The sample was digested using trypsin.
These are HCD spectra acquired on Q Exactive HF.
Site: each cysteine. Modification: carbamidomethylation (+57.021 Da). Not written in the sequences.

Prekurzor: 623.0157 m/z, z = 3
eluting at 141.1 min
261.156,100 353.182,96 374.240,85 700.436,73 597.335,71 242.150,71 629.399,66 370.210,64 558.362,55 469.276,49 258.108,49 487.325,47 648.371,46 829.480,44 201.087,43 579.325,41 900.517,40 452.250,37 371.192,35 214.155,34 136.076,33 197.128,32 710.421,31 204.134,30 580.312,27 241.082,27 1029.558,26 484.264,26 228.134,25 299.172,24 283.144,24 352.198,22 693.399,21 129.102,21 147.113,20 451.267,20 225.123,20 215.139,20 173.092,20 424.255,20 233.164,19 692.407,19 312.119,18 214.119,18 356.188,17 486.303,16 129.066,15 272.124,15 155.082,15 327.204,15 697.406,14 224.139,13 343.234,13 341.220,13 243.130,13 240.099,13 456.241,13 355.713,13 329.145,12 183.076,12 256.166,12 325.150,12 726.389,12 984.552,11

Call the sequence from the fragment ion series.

Neutral precursor mass: 1866.025 Da, from m/z 623.0157 at charge 3+.

y ladder (C-terminus first), start = water + proton (19.018):
y1 147.113: +128.095 = K
y2 204.134: +57.021 = G
y3 261.156: +57.022 = G
y4 374.240: +113.084 = L/I
y5 487.325: +113.085 = L/I
y6 558.362: +71.037 = A
y7 629.399: +71.037 = A
y8 700.436: +71.037 = A
y9 829.480: +129.044 = E
y10 900.517: +71.037 = A
y11 1029.558: +129.041 = E
The gap from the last y ion to the whole peptide (MH+) is 837.47, which corresponds to an unread stretch

b series, N-terminal end first, starting from the mass of a proton (1.007):
b2 242.150: +241.143 = possibly L/I + Q
b3 370.210: +128.060 = Q
b4 469.276: +99.066 = V
b5 597.335: +128.059 = Q
b6 710.421: +113.086 = L/I

From b 710.421, y 1029.558 and the neutral mass: 128.06 = Q

Together the steps give <241.143>QVQLQEAEAAALLGGK, with each open stretch written as its mass. L is written for L/I.

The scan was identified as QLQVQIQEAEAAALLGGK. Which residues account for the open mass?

Gap 241.143 -> QL (241.143)
The peptide's calculated mass is 1866.021 Da.

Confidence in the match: 99%
Ions assigned:
y3	261.156
b3-NH3	353.182
y4	374.240
y8	700.436
b5	597.335
b2	242.150
y7	629.399
b3	370.210
y6	558.362
b4	469.276
internal QE	258.108
y5	487.325
y9	829.480
internal EA	201.087
b5-H2O	579.325
y10	900.517
b4-NH3	452.250
internal IQE	371.192
a2	214.155
b6	710.421
y2	204.134
b5-NH3	580.312
y11	1029.558
internal QV	228.134
b3-H2O	352.198
b6-NH3	693.399
y1-H2O	129.102
y1	147.113
b4-H2O	451.267
b2-NH3	225.123
internal EA-CO	173.092
b6-H2O	692.407
internal AAA	214.119
internal AEA	272.124
internal AAAL	327.204
b2-H2O	224.139
internal LQV	341.220
internal QE-H2O	240.099
internal QEA	329.145
internal EA-H2O	183.076
internal AAL	256.166